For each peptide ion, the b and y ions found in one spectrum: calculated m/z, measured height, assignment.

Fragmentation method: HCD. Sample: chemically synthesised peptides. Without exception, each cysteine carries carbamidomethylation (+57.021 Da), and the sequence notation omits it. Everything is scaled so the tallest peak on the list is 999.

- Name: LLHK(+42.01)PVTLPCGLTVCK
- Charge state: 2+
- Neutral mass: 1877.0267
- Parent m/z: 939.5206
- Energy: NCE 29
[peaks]
307.143   240 [y2]
364.234   589 [b3]
406.212   90 [y3]
507.260   60 [y4]
534.340   709 [b4]
730.461   40 [b6]
757.907   60 [y13++]
826.437   300 [y14++]
934.448   609 [y8]
944.593   190 [b8]
1047.533   110 [y9]
1148.580   160 [y10]
1247.649   40 [y11]
1344.701   999 [y12]
1514.807   60 [y13]

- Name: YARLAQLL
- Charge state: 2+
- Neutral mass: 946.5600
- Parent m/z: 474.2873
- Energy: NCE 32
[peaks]
132.102   260 [y1]
235.108   20 [b2]
245.186   130 [y2]
288.169   30 [b5++]
352.198   60 [b6++]
391.209   70 [b3]
504.293   40 [b4]
575.330   220 [b5]
703.389   999 [b6]
713.467   40 [y6]
784.504   30 [y7]
816.473   220 [b7]

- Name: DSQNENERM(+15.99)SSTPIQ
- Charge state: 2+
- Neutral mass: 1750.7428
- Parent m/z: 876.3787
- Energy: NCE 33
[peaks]
147.076   739 [y1]
203.066   50 [b2]
260.160   240 [y2]
331.125   60 [b3]
357.213   999 [y3]
445.168   60 [b4]
458.261   110 [y4]
560.720   40 [b9++]
574.210   90 [b5]
604.236   40 [b10++]
698.276   10 [b12++]
817.296   20 [b7]
935.461   40 [y8]
973.397   90 [b8]
1064.504   30 [y9]
1120.432   40 [b9]
1178.547   40 [y10]
1207.464   70 [b10]
1294.496   60 [b11]
1307.590   30 [y11]
1395.544   230 [b12]
1421.633   20 [y12]

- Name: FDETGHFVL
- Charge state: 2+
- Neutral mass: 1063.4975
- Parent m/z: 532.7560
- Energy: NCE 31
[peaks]
132.102   689 [y1]
231.170   70 [y2]
263.103   929 [b2]
344.140   220 [b6++]
392.145   110 [b3]
417.674   170 [b7++]
515.298   220 [y4]
572.319   100 [y5]
673.367   210 [y6]
687.273   999 [b6]
802.409   390 [y7]
834.342   420 [b7]
917.436   629 [y8]
933.410   130 [b8]

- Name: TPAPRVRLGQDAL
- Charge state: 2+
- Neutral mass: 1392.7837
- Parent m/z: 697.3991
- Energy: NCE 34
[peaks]
132.102   40 [y1]
199.108   140 [b2]
203.139   40 [y2]
270.145   100 [b3]
389.738   50 [b7++]
474.791   30 [b9++]
523.299   20 [b5]
538.820   40 [b10++]
562.830   110 [y10++]
596.333   999 [b11++]
598.349   70 [y11++]
631.852   80 [b12++]
646.875   180 [y12++]
772.431   30 [y7]
778.468   10 [b7]
871.500   50 [y8]
1124.653   10 [y10]

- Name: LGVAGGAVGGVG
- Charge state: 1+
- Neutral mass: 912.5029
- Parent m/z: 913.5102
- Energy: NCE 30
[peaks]
270.181   150 [b3]
289.151   80 [y4]
341.218   140 [b4]
388.219   140 [y5]
398.240   160 [b5]
455.261   270 [b6]
459.256   50 [y6]
516.278   90 [y7]
526.298   999 [b7]
573.299   150 [y8]
625.367   420 [b8]
644.336   130 [y9]
682.388   190 [b9]
739.410   330 [b10]
743.405   50 [y10]
838.478   220 [b11]

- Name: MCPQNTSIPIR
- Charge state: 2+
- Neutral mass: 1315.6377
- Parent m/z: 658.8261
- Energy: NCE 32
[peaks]
175.119   90 [y1]
292.078   250 [b2]
385.256   270 [y3]
464.764   10 [y8++]
498.340   40 [y4]
513.291   440 [y9++]
585.372   110 [y5]
593.306   50 [y10++]
686.420   100 [y6]
800.462   340 [y7]
928.521   120 [y8]
1025.574   999 [y9]
1185.604   20 [y10]